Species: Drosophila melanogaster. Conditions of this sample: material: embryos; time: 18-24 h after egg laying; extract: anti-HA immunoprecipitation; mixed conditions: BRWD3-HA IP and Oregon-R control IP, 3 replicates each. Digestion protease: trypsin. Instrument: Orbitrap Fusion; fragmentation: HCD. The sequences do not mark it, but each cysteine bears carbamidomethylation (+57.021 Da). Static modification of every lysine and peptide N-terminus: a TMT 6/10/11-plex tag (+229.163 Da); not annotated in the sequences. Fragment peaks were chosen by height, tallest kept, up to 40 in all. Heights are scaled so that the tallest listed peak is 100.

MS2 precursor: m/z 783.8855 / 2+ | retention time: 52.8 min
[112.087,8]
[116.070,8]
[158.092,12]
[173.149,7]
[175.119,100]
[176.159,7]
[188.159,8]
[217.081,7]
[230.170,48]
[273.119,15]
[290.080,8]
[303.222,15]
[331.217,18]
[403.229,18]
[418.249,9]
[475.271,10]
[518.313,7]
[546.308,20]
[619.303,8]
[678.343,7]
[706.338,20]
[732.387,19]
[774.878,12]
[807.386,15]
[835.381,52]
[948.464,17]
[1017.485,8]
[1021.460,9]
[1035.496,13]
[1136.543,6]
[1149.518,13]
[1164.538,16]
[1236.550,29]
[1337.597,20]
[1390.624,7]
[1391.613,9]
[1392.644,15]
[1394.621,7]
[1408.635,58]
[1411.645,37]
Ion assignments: y1 175.119, y3 403.229, y5 619.303, y6 732.387, y8 1021.460, y10 1149.518, y11 1236.550, b1 331.217, b2 418.249, b3 475.271, b4 546.308, b5 706.338, b6 835.381, b7 948.464, b8 1035.496, b9 1164.538, b11 1392.644, y1-NH3 158.092, y2-NH3 273.119, b8-H2O 1017.485, a1 303.222, a4 518.313, a5 678.343, a6 807.386, a9 1136.543, p-H2O^2 774.878, internal SE 217.081, internal CE 290.080, imm R-NH3 112.087, intact tag 230.170
Plausible peptides:
1) TSGACELSELDR (prob. 0.99)
Modifications: only the fixed ones
Formula: C60[13C]4H108N17[15N]O25S
Monoisotopic mass: 1565.7558 Da
Matched intensity: 77%
Backbone bonds with an ion: 10 of 11
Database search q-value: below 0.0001
Protein's organism: Drosophila melanogaster
Observed mass: 1565.756 Da